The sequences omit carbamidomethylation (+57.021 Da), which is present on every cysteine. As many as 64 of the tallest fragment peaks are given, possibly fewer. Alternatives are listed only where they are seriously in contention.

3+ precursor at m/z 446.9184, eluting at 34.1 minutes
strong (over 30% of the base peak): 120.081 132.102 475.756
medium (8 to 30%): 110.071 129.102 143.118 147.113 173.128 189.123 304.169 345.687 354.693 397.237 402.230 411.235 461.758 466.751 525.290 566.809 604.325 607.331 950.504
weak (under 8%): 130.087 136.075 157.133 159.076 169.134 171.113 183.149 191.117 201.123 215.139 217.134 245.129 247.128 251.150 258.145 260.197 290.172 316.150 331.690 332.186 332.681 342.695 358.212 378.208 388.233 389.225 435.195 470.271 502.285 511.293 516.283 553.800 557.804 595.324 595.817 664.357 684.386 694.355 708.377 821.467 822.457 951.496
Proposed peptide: ARELHTLEVTGL
Assignment confidence: very high
PTMs: none
Molecular formula: C58H99N17O19
Calculated mass: 1337.7303 Da
Mass error: +2.3 ppm
Share of listed intensity explained: 66%
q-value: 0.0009
Precursor neutral mass: 1337.733 Da
Order not fixed by the main ion series: A1-L4
What each peak is:
475.756 → b8++
132.102 → y1
189.123 → y2
354.693 → b6++
110.071 → immonium H
411.235 → b7++
566.809 → b10-H2O++
466.751 → b8-H2O++
402.230 → b7-H2O++
607.331 → b5
345.687 → b6-H2O++
950.504 → b8
525.290 → b9++
304.169 → b5++
604.325 → b11++
173.128 → internal VT-CO
201.123 → internal VT
516.283 → b9-H2O++
595.324 → b11-H2O++
821.467 → b7
708.377 → b6
290.172 → y3
951.496 → b8 isotope
258.145 → internal VTG
215.139 → internal TL
159.076 → internal TG
470.271 → b4
595.817 → b11-NH3++
171.113 → y2-H2O
251.150 → internal LH
822.457 → b7 isotope

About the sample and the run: Sample details: run type: standard; material: synthetic tryptic peptide pool. Peptides were fragmented with HCD and the spectra were recorded on Orbitrap Fusion ETD. Source: synthetic peptides.